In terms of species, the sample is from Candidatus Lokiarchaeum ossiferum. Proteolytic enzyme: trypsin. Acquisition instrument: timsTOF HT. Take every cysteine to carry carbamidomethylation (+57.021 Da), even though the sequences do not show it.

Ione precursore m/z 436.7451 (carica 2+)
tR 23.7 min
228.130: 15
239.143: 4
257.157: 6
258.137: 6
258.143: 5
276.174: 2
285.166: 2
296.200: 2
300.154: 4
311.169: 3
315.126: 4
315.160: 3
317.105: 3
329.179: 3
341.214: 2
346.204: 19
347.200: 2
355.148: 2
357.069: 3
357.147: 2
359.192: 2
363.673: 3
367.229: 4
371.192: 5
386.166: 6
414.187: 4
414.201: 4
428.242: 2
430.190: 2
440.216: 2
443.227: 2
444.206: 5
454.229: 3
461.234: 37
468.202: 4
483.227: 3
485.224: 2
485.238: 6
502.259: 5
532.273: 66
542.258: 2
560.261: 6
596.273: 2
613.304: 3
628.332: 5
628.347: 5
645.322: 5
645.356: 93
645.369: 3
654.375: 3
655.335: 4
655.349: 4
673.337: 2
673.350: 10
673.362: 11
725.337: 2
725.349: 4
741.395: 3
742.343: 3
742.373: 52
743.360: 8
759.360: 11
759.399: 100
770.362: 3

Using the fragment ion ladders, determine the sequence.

The precursor's neutral mass is 871.476 Da, given m/z 436.7451 and charge 2+.

Take water plus a proton (19.018) as the start and read the y series from the C-terminus:
y? 346.204: +327.186 = an open gap
y? 461.234: +115.030 = D
y? 532.273: +71.039 = A
y? 645.356: +113.083 = L/I
y? 759.399: +114.043 = N
From the last y ion up to MH+: 113.08 = L/I

b ions in order from the N-terminus, measured from a proton (1.007):
b2 228.130: +227.123 = maybe A + R, or L/I + N, or Q + V; order not shown
b3 341.214: +113.084 = L/I

Result: LNLAD[gap 327.186], incomplete where a mass is shown. Any L could be I.

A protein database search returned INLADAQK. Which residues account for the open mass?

327.186: AQK, 327.191 by calculation
Whole peptide: calculated 871.476 Da, measured 871.476.

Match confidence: 99%
Peak annotations: y7 at 759.399; y6 at 645.356; y5 at 532.273; y7-17 at 742.373; y4 at 461.234; y3 at 346.204; b2 at 228.130; internal ADAQ at 386.166; y7-18^2 at 371.192; y6-17 at 628.332; y4-17 at 444.206; y2-17 at 258.143; internal LAD at 300.154; y3-17 at 329.179; y7-18 at 741.395; b3 at 341.214; y4-18 at 443.227